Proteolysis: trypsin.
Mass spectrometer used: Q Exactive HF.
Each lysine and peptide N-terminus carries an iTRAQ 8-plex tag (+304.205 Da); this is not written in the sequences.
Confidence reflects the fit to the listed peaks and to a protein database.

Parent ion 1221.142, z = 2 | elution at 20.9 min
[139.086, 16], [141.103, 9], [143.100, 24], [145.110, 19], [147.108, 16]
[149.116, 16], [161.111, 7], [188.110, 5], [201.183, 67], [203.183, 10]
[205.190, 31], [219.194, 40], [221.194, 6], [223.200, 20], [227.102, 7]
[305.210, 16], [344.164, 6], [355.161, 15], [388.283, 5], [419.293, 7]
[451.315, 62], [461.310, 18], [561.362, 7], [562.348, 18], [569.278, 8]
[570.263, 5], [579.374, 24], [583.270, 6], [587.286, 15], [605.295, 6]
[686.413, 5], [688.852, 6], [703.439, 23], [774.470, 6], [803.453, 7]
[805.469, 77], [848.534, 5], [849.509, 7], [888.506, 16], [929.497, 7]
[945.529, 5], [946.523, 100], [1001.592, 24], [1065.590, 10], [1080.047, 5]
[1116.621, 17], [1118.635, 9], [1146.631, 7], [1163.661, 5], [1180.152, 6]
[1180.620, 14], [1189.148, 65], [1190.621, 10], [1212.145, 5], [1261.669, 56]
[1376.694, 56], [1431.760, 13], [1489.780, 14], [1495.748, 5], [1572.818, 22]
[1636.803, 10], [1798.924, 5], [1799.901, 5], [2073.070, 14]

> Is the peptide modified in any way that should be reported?
Yes. What should be reported: oxidation on M12.

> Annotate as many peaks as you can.
- int PE, 227.102
- intact tag, 305.210
- int PEQ, 355.161
- y1, 451.315
- b1, 461.310
- y2-H2O, 561.362
- y2-NH3, 562.348
- y2, 579.374
- b3-NH3, 686.413
- b10++, 688.852
- b3, 703.439
- b4, 774.470
- y4, 805.469
- y5-CH4SO, 888.506
- b6-NH3, 929.497
- b6, 946.523
- y6-CH4SO, 1001.592
- y6, 1065.590
- y7-CH4SO, 1116.621
- b8, 1146.631
- y7, 1180.620
- p-CH4SO++, 1189.148
- p-H2O++, 1212.145
- b9, 1261.669
- b10, 1376.694
- y10-CH4SO, 1431.760
- b11, 1489.780
- y10, 1495.748
- b12-CH4SO, 1572.818
- b12, 1636.803

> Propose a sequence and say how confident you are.
RLEAGDSIDDLM[Oxidation]PEQK
Conf.: 0.99

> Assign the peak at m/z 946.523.
The ion at m/z 946.523 is b6, corresponding to the first 6 residues (RLEAGD), charge 1+.

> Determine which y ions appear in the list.
y1, y2, y4, y6, y7 and y10.

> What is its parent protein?
creatine kinase (CKB, A0A3Q1GAZ8), residues 366 to 381.

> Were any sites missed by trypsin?
1 left uncut: after R1.